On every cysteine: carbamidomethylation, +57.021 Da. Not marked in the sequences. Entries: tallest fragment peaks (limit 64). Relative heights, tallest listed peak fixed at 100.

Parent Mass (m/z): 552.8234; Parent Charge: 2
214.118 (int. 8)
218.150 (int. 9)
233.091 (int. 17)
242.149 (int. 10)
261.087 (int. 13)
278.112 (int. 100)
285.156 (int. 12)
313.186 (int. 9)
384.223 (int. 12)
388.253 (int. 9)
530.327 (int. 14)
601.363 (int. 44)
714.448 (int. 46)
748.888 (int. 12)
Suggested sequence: YNILAAAAVAK
Confidence: secure, 99%
Mods: none
Elemental formula: C51H85N13O14
Precursor mass error: -1.5 ppm
Share of listed intensity explained: 87%
Precursor neutral mass: 1103.632 Da
Ions assigned: 278.112: b2 | 714.448: y8 | 601.363: y7 | 530.327: y6 | 261.087: b2-NH3 | 285.156: internal AAAA | 242.149: internal AAV | 218.150: y2 | 388.253: y4 | 313.186: internal AAAV | 214.118: internal AAA

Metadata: Sample conditions: organism: Trichodesmium; material: colonies of mixed morphology; setting: open ocean surface, subtropical Atlantic; extract: SDS protein extract, tryptic digest. The proteins underwent trypsin digestion. Acquisition instrument: Q Exactive HF.